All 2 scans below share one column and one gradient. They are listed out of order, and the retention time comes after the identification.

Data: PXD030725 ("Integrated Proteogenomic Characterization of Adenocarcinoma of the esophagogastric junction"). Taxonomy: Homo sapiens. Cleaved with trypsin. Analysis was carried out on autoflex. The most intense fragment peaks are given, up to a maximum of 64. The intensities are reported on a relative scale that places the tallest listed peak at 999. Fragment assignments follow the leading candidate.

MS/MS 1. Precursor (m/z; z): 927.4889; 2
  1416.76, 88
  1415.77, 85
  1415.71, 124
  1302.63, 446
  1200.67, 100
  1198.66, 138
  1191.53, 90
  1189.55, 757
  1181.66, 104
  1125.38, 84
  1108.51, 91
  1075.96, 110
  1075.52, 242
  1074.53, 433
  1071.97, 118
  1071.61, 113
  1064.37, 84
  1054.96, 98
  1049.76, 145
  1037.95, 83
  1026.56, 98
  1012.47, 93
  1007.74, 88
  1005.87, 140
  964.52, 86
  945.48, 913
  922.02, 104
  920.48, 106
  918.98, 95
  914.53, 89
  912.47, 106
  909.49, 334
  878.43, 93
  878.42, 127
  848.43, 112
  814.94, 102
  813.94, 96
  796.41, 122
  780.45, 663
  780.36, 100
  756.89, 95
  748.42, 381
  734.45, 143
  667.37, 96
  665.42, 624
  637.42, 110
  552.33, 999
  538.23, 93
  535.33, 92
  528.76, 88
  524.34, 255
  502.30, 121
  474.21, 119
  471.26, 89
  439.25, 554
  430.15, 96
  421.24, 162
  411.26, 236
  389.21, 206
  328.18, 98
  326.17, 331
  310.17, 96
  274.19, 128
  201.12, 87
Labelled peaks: y2 274.19 | y3 389.21 | y4 502.30 | y7 848.43 | y8 945.48 | y9 1074.53 | y10 1189.55 | y11 1302.63 | y12 1415.71 | b3 326.17 | b4 439.25 | b5 552.33 | b6 665.42 | b7 780.45 | b8 909.49 | y9-H2O++ 528.76 | b4-H2O 421.24 | a4 411.26 | a5 524.34 | a6 637.42 | prec-NH3++ 918.98
Best hit: PDLLLLDEPTNMLDVR
Confidence: secure
Recorded at 81.3 min

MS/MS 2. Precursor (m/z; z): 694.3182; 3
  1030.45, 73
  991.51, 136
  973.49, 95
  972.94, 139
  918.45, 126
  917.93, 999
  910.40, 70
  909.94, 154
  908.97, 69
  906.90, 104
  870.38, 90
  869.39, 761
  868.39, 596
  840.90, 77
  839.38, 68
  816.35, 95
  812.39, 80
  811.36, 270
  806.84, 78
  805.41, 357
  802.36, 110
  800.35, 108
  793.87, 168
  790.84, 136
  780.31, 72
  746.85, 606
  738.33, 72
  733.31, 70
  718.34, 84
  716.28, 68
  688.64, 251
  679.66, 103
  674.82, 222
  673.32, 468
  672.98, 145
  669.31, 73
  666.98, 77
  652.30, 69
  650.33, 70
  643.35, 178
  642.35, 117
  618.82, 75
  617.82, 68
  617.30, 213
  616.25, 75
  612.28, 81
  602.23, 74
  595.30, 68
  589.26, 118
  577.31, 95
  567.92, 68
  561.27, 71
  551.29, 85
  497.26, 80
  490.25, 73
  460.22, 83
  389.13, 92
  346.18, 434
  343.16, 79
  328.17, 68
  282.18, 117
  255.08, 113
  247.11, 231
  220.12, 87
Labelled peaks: y5 642.35 | y6 805.41 | y8 991.51 | y11++ 617.30 | y12++ 674.82 | y13++ 718.34 | y14++ 746.85 | y15++ 811.36 | y16++ 868.39 | y17++ 917.93 | b2 247.11 | b3 346.18 | b4 460.22 | b5 589.26 | b7 733.31 | b17++ 906.90 | y8-H2O 973.49 | y9-H2O++ 551.29 | y14-NH3++ 738.33 | y15-H2O++ 802.36 | b3-CH4SO 282.18 | b3-H2O 328.17 | b7-CH4SO 669.31 | b7-NH3 716.28 | b15-NH3++ 780.31 | a5 561.27 | prec-NH3+++ 688.64 | VNE internal 343.16 | EGSD internal 389.13
Best hit: M(ox)VVNEGSDGGQSVYHVHLH
Confidence: secure
Recorded at 24.3 min